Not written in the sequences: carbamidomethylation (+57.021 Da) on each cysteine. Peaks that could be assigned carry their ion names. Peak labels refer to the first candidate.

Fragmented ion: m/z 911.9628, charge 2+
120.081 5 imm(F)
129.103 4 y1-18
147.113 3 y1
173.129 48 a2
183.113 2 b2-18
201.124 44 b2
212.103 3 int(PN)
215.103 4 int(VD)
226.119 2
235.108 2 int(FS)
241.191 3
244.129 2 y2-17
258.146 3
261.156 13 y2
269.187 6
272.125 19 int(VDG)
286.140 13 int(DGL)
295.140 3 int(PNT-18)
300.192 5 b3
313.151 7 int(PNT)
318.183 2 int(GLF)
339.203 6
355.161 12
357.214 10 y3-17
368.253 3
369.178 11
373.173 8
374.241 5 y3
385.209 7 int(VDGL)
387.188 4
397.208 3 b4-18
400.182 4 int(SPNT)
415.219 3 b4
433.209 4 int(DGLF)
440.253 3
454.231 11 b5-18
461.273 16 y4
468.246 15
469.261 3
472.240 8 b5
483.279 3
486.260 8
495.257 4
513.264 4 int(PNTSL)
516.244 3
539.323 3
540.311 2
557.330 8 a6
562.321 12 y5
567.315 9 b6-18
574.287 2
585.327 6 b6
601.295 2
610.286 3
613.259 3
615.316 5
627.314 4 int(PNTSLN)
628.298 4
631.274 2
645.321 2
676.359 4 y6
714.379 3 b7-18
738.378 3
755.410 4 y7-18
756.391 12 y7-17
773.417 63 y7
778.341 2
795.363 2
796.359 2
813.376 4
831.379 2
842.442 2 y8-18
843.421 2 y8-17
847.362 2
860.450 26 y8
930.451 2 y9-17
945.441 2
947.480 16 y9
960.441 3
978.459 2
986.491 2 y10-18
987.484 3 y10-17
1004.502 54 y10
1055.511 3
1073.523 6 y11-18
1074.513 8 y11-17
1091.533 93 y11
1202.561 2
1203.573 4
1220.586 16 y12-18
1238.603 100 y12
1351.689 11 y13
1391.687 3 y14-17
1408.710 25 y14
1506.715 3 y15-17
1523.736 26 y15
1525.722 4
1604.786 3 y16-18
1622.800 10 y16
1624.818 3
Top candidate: TVVDGLFSGSSPNTSLNK [confident, 99%]
Modifications: none | Formula: C78H127N21O29 | Monoisotopic mass: 1821.9109 Da | Bond coverage: 16 of 17 | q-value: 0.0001

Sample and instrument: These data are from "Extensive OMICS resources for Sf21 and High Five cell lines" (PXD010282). The study covers Spodoptera frugiperda and Trichoplusia ni. Recorded for this sample: strain: High Five; material: cells; extract: tryptic peptides, high pH reversed-phase prefractionated; method: MaxQuant Andromeda peak list, HCD FTMS. Digestion protease: trypsin. Charge deconvolution was applied to those fragments whose charge was readable.